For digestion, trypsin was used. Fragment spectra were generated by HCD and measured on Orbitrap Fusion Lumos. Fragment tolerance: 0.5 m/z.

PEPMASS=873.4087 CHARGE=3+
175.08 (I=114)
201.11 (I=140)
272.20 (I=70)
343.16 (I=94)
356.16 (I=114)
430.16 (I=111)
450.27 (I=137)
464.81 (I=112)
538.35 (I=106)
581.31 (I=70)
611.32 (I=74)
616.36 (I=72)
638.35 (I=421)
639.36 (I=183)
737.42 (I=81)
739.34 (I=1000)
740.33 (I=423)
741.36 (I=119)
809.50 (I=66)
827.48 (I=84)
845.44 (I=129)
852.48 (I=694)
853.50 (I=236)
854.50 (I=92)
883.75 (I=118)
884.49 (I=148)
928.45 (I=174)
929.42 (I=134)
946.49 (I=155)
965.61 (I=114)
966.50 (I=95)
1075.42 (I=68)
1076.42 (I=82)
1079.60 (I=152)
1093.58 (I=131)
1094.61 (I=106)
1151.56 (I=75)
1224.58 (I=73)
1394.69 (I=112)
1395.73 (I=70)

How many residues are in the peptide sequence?
21 amino acid residues.

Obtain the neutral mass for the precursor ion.
2617.204 Da. Working: subtract the proton mass 1.00728 from the m/z, then multiply by 3.

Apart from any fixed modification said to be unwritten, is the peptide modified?
Yes, it carries N-ethylmaleimide on C12.

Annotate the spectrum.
{"175.08": "y1 +R", "450.27": "y3 +FQ", "581.31": "y4 +M", "638.35": "y5 +G", "739.34": "y6 +T", "852.48": "y7 +I", "965.61": "y8 +L", "1079.60": "y9 +N", "1394.69": "y11 +SC(nem)", "616.36": "b5", "845.44": "b7 +TQ", "946.49": "b8 +T", "1093.58": "b9 +F", "1224.58": "b10 +M", "883.75": "b14²⁺", "356.16": "b3-H2O", "928.45": "b8-H2O", "827.48": "b7-H2O or b13²⁺", "639.36": "y5 M+1", "740.33": "y6 M+1", "853.50": "y7 M+1", "1094.61": "b9 M+1", "1395.73": "y11 M+1"}

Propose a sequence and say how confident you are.
FPEELTQTFMSC(nem)NLITGMFQR (99%)

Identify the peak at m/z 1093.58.
Ion: b9. m/z: 1093.58. Corresponds to the first 9 residues (FPEELTQTF), charge 1+.